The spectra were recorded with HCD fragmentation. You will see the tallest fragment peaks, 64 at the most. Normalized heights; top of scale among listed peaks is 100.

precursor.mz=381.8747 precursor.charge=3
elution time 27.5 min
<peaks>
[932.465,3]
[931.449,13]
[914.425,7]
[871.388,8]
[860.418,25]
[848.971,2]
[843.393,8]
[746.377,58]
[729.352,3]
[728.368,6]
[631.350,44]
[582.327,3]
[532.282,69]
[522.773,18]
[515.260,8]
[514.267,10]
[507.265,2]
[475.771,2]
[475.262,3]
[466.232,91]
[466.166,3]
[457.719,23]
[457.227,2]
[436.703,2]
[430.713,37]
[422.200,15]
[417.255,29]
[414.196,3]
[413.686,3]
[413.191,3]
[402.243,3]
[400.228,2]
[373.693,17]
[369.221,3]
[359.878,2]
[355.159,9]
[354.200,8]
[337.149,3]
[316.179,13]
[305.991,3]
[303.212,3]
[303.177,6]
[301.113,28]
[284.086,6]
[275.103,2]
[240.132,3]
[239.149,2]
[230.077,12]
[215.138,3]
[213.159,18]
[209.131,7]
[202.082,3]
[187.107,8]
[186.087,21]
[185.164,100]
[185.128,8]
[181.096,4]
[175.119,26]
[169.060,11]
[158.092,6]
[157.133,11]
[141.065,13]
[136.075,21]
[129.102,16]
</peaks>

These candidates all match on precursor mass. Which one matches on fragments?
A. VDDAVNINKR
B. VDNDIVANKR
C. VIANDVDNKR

VIANDVDNKR, option C.

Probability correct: 99%
Fragment annotation:
- 185.164: a2+
- 466.232: y8++
- 532.282: y4+
- 746.377: y6+
- 631.350: y5+
- 430.713: y7++
- 417.255: y3+
- 301.113: AND internal
- 175.119: y1+
- 860.418: y7+
- 457.719: y8-NH3++
- 186.087: AN internal
- 522.773: y9++
- 213.159: b2+
- 373.693: y6++
- 422.200: y7-NH3++
- 316.179: y5++
- 931.449: y8+
- 230.077: ND internal
- 157.133: IA-CO internal
- 514.267: y4-H2O+
- 843.393: y7-NH3+
- 185.128: IA internal
- 515.260: y4-NH3+
- 209.131: y3++
- 914.425: y8-NH3+
- 158.092: y1-NH3+
- 728.368: y6-H2O+
- 303.212: y2+
- 729.352: y6-NH3+
- 414.196: IAND internal
- 202.082: ND-CO internal
- 400.228: y3-NH3+
- 457.227: y8-H2O++